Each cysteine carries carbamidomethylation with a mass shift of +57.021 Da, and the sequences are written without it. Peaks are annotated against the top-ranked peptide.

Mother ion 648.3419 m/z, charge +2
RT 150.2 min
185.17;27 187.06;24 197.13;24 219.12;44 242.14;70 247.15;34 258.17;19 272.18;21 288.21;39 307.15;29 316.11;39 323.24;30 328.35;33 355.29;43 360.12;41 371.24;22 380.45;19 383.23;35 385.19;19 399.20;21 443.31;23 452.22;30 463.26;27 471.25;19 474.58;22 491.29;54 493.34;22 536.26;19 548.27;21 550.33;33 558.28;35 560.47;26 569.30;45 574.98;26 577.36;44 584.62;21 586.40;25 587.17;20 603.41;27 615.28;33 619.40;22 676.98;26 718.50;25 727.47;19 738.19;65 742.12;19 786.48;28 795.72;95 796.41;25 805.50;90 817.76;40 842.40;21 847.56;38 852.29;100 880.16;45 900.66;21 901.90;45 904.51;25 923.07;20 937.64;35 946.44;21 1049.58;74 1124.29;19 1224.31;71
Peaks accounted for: y2+ +LR at 288.21, y6+ at 718.50, y7+ +S at 805.50, y9+ +LM at 1049.58, y10++ +V at 574.98, b2+ +FV at 247.15, b4+ +LM at 491.29, y3-H2O+ at 385.19, a2+ at 219.12, a4+ at 463.26, b3+ or y6++ at 360.12
Peptide matches: {"FVLMSTVDDLR": "99%"}
Mods: none
Chemical formula: C57H94N14O18S
Monoisotopic mass: 1294.6591 Da
Error: +7.8 ppm
Explained intensity: 22%
Cleavages seen: 5 of 10
Stretches of unproven order: L3-M4, T6-D9, L10-R11

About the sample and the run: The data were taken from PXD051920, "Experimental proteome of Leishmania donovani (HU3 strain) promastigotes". The sample was sourced from Leishmania donovani. The peptides result from digestion with trypsin. What were the spectra measured on? LTQ Orbitrap Velos. Expect fragment mass errors of up to 0.5 m/z.